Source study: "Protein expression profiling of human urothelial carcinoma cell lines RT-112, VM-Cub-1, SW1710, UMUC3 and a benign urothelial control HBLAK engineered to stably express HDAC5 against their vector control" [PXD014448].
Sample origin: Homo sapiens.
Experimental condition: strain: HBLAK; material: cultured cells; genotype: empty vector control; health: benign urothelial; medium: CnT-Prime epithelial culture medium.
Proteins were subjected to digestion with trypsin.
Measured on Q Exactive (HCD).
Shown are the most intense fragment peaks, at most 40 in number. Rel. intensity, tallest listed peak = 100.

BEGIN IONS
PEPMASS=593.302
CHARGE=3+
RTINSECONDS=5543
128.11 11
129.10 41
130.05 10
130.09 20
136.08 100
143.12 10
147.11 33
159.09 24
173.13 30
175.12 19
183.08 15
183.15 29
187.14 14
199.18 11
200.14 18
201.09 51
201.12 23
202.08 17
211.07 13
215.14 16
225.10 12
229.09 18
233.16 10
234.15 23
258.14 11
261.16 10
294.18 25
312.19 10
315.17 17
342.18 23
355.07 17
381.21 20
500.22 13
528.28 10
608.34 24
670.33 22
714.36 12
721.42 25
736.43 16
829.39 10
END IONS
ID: NNLC[Carbamidomethyl]PSGSNIISNLFK
Confidence in the match: 0.90
Close rivals: none found
Chemical formula: C76H124N22O25S
Theoretical neutral mass: 1776.8829 Da
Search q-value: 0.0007
Species: Homo sapiens
Observed mass: 1776.884 Da
Residues whose order the peaks leave open: C4-I10, N13-L14
Peak labels: 129.10: y1-H2O; 130.09: y1-NH3; 147.11: y1; 229.09: b2; 261.16: y4 2+; 294.18: y2; 315.17: SNI internal; 342.18: b3; 608.34: y5; 721.42: y6